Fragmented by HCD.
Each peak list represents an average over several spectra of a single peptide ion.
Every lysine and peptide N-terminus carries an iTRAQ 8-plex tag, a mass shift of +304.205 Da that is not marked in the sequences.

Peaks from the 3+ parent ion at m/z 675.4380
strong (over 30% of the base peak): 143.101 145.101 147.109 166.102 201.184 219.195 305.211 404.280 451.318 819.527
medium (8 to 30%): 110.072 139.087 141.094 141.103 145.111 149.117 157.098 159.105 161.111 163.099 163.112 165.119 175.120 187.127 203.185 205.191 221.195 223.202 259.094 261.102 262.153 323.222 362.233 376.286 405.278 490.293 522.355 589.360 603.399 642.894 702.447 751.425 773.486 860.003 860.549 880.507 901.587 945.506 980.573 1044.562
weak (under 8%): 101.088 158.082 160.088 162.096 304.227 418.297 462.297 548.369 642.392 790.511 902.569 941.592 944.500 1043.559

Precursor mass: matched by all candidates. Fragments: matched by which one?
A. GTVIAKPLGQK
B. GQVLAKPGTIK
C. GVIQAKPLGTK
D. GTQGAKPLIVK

Selected: B, GQVLAKPGTIK. Matched b and y ions: 2 for A, 8 for B, 6 for C and 2 for D.

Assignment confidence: almost certain
Peak labels: 819.527 is y_5 | 305.211 is whole tag | 451.318 is y_1 | 490.293 is b_2 | 589.360 is b_3 | 603.399 is b_6++ | 773.486 is b_5 | 702.447 is b_4 | 362.233 is b_1 | 462.297 is a_2